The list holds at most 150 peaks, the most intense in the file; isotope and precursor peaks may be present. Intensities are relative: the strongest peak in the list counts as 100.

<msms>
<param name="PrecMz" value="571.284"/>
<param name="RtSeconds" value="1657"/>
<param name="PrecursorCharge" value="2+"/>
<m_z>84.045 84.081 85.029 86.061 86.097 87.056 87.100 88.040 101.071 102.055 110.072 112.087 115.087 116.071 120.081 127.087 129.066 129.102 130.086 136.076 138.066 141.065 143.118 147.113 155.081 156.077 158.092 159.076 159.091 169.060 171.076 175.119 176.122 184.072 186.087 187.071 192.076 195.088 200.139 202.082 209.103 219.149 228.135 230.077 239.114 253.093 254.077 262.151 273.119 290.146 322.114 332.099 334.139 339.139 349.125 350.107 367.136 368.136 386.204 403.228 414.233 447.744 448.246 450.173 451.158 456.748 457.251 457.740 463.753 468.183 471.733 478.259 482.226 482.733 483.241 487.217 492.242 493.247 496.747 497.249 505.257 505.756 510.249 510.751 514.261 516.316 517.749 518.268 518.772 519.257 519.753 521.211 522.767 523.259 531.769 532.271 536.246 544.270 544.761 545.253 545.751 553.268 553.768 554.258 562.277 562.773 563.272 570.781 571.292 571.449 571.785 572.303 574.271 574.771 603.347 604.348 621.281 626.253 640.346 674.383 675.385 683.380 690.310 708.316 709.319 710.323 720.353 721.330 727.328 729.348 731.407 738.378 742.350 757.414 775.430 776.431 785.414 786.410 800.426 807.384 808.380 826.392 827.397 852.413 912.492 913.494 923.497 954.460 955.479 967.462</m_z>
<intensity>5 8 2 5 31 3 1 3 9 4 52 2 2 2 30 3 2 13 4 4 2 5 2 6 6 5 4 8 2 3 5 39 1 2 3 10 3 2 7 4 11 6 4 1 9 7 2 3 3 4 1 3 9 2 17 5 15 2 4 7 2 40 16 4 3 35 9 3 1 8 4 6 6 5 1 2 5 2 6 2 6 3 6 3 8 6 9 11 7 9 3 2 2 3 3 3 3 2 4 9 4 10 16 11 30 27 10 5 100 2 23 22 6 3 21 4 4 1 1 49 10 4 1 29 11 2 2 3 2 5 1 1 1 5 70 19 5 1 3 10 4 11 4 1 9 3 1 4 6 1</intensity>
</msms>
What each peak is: y1 +R = 175.119, y2 +D = 290.146, y3 +L = 403.228, y4 +I = 516.316, y5 +S = 603.347, y6 +A = 674.383, y7 +T = 775.430, y8 +H = 912.492, y8++ = 456.748, y9++ +N[Deamidated] = 514.261, b2 +NN[Deamidated] = 230.077, b3 +H = 367.136, b4 +T = 468.183, b6 +AS = 626.253, b8 +IL = 852.413, y1-NH3 = 158.092, y2-NH3 = 273.119, y3-NH3 = 386.204, y7-H2O = 757.414, y8-H2O++ = 447.744, y9-H2O++ = 505.257, b3-H2O = 349.125, b3-NH3 = 350.107, b4-H2O = 450.173, b4-NH3 = 451.158, b5-H2O = 521.211, b7-H2O = 721.330, a1 = 87.056, a2 = 202.082, a3 = 339.139, precursor-H2O++ = 562.277, AS-H2O internal = 141.065, AS internal = 159.076, HT internal = 239.114, N[Deamidated]H internal = 253.093, Imm-L/I = 86.097, Imm-D = 88.040, Imm-H = 110.072, Imm-R-NH3 = 112.087, Imm-L/I M+1 = 87.100, y1 M+1 = 176.122, b3 M+1 = 368.136, y8-H2O++ M+1 = 448.246, y8++ M+1 = 457.251, y9-H2O++ M+1 = 505.756, y5 M+1 = 604.348, y6 M+1 = 675.385, y7 M+1 = 776.431, y8 M+1 = 913.494
First choice: NN[Deamidated]HTASILDR
Confidence in the match: good, 90%
Next best: N[Deamidated]NHTASILDR - speculative, 10%
Modifications: deamidation on N2
Molecular formula: C46H76N16O18
Explained intensity: 47%
Backbone bonds with an ion: 9 of 9
From protein: CD63 antigen (CD63, P08962)
Location: 129-138
Taxon: Homo sapiens
Measured neutral mass: 1140.553 Da

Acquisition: Species of origin: Homo sapiens. Experimental condition: material: lung tissue; clinical group: adjacent non-malignant lung tissue; method: nanoLC-MS/MS, Q Exactive Plus, data-dependent, label-free. Digestion of the proteins employed trypsin. Fragmentation by HCD.